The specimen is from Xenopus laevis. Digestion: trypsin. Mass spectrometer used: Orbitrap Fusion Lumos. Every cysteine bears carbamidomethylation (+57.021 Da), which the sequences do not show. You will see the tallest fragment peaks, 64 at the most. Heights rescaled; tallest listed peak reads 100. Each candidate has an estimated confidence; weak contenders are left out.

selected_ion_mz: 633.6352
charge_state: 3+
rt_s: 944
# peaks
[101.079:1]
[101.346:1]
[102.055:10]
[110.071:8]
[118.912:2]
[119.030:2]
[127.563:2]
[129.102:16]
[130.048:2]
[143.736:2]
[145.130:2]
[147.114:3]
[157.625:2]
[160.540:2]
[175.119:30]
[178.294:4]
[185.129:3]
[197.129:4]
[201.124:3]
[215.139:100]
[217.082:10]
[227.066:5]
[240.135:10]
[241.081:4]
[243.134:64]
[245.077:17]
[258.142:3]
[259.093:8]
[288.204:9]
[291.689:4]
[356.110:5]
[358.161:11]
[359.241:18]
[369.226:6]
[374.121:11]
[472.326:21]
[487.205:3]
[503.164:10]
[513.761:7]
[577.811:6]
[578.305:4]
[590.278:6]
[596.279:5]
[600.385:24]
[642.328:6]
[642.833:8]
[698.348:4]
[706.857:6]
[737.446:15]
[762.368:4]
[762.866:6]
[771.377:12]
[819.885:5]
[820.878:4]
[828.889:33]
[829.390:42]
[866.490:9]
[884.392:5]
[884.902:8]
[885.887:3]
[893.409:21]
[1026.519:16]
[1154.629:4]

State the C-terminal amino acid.
R, arginine.

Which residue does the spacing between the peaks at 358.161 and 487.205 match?
The observed gap, 129.044, agrees with the residue mass of glutamate (E), 129.043.

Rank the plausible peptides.
IEDEEEKCEHQLALR
P(correct): 99%

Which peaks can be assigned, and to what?
215.139,a2
243.134,b2
829.390,y13^2 M+1
828.889,y13^2
175.119,y1
600.385,y5
893.409,y14^2
472.326,y4
359.241,y3
245.077,internal-ED
1026.519,y8
737.446,y6
771.377,y12^2
358.161,b3
374.121,internal-EDE
217.082,internal-ED-CO
503.164,internal-EDEE
102.055,imm(E)
288.204,y2
866.490,y7
642.833,y10^2 M+1
884.902,y14-NH3^2
259.093,internal-EE
110.071,imm(H)
513.761,y8^2
369.226,y6^2
762.866,y12-NH3^2
642.328,y10^2
706.857,y11^2
577.811,y9^2
227.066,internal-ED-H2O
819.885,y13-H2O^2
356.110,internal-EDE-H2O
762.368,y12-H2O^2
241.081,internal-EE-H2O
487.205,b4
185.129,internal-LA

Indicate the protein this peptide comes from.
Nucleoplasmin (XELAEV_18020197mg, A0A974D7D2), residues 34 to 48.